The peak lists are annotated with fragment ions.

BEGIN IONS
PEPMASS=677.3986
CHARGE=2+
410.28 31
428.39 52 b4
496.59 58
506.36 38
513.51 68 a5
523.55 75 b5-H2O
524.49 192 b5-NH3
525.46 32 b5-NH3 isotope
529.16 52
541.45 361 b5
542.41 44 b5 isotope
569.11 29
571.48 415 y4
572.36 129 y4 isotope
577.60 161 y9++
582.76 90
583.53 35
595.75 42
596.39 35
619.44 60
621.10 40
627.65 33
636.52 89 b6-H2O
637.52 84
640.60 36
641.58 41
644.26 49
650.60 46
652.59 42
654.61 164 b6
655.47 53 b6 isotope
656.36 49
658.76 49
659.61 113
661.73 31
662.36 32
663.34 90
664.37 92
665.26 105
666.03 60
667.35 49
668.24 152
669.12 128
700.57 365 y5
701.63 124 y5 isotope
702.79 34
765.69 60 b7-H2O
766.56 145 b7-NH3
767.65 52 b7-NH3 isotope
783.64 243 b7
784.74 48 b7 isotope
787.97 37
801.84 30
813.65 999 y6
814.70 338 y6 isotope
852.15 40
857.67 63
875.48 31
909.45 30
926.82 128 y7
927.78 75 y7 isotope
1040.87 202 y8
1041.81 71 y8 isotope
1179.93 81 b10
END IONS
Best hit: SLLNIIEPWLR (near certain)
Formula: C64H104N16O16
Calculated monoisotopic mass: 1352.7816 Da
Mass error: +0.8 ppm
Explained intensity: 70%
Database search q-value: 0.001
Stretches of unproven order: S1-L2, P8-L10

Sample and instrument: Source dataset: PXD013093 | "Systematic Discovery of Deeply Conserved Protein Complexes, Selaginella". This sample is of Selaginella moellendorffii origin. Co-fractionation mass spectrometry of a native protein extract from the spike moss Selaginella moellendorffii to discover conserved protein complexes. One extract from green tissue was separated by size exclusion chromatography and by a triple-column ion exchange series, and each fraction was analysed by LC-MS/MS. Sample conditions: run type: fraction series; material: green tissue; extract: native protein extract, size exclusion chromatography; fraction: SEC fraction 20. Protease: trypsin. Instrument used: Orbitrap Fusion Lumos. Fragment masses are of low resolution, good to about 0.5 m/z.